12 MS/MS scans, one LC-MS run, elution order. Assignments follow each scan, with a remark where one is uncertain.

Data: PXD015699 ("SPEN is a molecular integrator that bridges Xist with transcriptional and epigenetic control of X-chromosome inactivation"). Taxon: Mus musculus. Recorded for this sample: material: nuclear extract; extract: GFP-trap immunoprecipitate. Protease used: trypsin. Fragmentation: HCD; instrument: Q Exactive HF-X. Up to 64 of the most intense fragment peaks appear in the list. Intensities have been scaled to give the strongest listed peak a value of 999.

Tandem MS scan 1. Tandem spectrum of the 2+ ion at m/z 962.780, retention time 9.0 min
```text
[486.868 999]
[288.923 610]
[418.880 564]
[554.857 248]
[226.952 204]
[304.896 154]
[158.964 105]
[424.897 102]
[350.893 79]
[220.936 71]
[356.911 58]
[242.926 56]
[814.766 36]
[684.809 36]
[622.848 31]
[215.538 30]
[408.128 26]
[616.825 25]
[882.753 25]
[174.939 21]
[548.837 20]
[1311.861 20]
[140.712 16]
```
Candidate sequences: no confident match
Neutral mass: 1923.545 Da

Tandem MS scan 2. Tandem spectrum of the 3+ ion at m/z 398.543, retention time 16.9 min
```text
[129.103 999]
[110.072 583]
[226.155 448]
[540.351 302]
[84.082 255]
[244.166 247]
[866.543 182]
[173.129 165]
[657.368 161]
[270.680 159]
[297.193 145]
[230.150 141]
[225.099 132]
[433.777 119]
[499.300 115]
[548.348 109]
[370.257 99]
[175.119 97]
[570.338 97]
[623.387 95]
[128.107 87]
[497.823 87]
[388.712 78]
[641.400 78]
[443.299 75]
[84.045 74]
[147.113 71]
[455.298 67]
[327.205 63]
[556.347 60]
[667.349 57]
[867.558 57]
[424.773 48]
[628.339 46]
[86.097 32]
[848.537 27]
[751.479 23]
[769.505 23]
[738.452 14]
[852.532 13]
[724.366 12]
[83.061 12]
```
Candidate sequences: unassigned
Neutral mass: 1192.607 Da

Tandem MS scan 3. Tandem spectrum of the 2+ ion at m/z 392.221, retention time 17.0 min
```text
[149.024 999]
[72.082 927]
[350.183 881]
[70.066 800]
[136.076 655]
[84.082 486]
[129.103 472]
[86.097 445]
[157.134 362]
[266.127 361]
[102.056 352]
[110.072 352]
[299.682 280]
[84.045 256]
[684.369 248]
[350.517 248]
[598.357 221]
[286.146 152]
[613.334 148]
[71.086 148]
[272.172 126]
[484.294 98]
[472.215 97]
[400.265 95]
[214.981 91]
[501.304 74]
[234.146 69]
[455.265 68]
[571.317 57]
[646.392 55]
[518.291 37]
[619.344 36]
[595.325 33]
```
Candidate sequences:
* VAELHSK - medium, 80%
* something unlisted - very low, 20%
Neutral mass: 782.427 Da
What each peak is:
ion	m/z
y2	234.146
y4	484.294
y5	613.334
y6	684.369
y1-H2O	129.103
y5-H2O	595.325
imm V	72.082
imm E-H2O	84.045
imm K-NH3	84.082
imm L/I	86.097
imm E	102.056
imm H	110.072

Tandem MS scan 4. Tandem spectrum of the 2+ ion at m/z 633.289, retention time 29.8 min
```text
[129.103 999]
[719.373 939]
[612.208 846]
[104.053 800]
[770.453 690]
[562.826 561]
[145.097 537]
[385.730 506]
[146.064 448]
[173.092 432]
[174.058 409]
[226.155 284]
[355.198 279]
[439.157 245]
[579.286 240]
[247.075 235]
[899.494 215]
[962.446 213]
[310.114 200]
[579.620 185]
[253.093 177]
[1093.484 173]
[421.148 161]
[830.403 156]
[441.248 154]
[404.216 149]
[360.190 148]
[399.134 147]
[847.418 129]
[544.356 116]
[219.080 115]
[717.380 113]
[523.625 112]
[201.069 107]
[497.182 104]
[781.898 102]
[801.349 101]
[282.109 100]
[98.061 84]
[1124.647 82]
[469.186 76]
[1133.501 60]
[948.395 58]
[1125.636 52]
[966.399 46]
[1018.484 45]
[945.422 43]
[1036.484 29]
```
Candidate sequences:
* TAMDNSEIAGEK - fairly high, 90%
Formula: C50H84N14O22S; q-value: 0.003; Protein's organism: Mus musculus; Neutral mass: 1264.563 Da
What each peak is:
ion	m/z
y4	404.216
y8	847.418
y9	962.446
y10	1093.484
b2	173.092
y1-H2O	129.103
y9-NH3	945.422
a2	145.097
imm M	104.053

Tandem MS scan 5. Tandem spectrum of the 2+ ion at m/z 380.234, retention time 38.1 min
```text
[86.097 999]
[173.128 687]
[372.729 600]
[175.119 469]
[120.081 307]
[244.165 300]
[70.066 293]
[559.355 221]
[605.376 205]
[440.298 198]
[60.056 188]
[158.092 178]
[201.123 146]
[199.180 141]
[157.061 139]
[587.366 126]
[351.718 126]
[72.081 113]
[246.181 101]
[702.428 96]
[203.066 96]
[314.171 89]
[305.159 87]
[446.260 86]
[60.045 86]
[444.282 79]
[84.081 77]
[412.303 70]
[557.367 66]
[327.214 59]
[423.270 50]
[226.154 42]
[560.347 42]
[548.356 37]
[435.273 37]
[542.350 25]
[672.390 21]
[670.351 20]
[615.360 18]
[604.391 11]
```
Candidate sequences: unknown
Neutral mass: 758.453 Da

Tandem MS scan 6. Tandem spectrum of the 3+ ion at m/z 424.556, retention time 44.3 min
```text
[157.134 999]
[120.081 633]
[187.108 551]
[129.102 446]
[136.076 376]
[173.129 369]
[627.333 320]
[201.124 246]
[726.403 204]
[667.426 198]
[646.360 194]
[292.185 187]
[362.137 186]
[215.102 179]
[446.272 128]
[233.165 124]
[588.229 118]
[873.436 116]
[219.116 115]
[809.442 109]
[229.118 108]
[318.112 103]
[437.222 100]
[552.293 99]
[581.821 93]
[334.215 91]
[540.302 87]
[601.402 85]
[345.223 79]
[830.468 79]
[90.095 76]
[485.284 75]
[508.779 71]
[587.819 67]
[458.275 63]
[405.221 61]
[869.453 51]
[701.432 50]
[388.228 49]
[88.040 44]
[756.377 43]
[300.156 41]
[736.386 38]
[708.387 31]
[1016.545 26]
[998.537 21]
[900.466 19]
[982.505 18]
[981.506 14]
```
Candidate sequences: no reliable match
Neutral mass: 1270.646 Da

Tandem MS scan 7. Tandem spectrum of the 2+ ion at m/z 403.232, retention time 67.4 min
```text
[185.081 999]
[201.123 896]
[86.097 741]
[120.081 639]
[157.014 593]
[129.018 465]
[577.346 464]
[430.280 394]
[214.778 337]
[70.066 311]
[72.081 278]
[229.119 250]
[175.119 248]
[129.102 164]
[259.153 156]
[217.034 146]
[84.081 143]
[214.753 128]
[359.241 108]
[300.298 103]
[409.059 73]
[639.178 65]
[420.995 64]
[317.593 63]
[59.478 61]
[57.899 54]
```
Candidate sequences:
* DLFALAR - medium, 75%
* something unlisted - very low, 25%
Neutral mass: 804.449 Da
What each peak is:
ion	m/z
y1	175.119
y3	359.241
y4	430.280
y5	577.346
b2	229.119
a2	201.123
imm L/I	86.097
imm F	120.081

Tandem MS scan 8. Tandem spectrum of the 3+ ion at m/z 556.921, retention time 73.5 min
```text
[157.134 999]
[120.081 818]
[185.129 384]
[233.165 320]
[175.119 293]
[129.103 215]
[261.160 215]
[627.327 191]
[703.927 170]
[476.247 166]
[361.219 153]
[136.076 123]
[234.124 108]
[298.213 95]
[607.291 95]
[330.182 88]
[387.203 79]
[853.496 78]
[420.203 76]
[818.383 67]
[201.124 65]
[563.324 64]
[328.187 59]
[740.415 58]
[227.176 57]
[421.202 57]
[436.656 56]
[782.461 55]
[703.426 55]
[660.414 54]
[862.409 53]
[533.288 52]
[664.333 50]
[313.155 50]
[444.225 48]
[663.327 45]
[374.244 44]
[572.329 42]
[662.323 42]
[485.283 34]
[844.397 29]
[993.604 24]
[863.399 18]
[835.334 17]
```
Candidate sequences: not identified
Neutral mass: 1667.741 Da

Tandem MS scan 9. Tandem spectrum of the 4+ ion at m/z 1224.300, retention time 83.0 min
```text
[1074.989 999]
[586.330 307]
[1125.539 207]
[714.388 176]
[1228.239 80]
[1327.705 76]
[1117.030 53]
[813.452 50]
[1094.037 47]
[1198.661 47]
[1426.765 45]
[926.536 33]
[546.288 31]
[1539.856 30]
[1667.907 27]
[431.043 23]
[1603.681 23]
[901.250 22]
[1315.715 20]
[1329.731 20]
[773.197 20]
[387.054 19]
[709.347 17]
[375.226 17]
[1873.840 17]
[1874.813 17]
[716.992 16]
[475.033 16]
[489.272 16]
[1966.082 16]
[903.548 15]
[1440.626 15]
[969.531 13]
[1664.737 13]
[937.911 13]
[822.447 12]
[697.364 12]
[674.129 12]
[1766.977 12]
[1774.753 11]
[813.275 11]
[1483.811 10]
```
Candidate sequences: unidentified
Neutral mass: 4893.171 Da

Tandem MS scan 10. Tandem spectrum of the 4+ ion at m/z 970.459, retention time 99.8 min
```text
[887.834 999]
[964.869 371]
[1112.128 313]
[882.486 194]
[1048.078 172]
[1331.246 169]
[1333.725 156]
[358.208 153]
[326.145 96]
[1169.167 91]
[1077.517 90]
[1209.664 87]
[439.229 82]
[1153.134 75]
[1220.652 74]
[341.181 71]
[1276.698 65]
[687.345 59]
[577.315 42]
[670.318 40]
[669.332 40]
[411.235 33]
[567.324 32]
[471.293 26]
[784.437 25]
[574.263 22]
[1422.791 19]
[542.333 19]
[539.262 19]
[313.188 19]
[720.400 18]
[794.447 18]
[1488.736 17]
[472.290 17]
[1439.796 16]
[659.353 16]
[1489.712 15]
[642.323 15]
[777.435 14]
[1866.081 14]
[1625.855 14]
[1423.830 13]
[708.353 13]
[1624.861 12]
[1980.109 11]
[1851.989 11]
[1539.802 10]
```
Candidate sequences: unidentified
Neutral mass: 3877.807 Da

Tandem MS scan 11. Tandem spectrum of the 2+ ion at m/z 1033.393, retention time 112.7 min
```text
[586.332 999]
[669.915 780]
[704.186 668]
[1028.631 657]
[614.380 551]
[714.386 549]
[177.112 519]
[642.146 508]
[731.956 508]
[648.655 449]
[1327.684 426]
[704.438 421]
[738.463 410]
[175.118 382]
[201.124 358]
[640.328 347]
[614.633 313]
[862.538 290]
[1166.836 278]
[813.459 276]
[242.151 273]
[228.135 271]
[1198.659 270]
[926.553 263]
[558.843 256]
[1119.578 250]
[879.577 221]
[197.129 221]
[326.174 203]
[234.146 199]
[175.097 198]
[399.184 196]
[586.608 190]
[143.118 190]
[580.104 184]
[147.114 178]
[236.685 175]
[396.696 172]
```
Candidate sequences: none found
Neutral mass: 2064.771 Da

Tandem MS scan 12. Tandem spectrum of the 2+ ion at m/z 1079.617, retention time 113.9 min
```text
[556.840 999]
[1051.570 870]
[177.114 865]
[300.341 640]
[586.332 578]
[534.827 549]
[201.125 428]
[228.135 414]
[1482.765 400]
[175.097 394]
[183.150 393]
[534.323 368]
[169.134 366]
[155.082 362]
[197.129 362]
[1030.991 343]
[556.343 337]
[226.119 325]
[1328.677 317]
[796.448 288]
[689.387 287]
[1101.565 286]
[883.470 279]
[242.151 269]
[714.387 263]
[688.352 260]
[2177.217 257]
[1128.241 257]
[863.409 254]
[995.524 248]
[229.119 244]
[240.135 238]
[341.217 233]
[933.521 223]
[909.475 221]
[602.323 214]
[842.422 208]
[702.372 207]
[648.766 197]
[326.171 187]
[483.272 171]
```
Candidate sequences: unidentified
Neutral mass: 2157.219 Da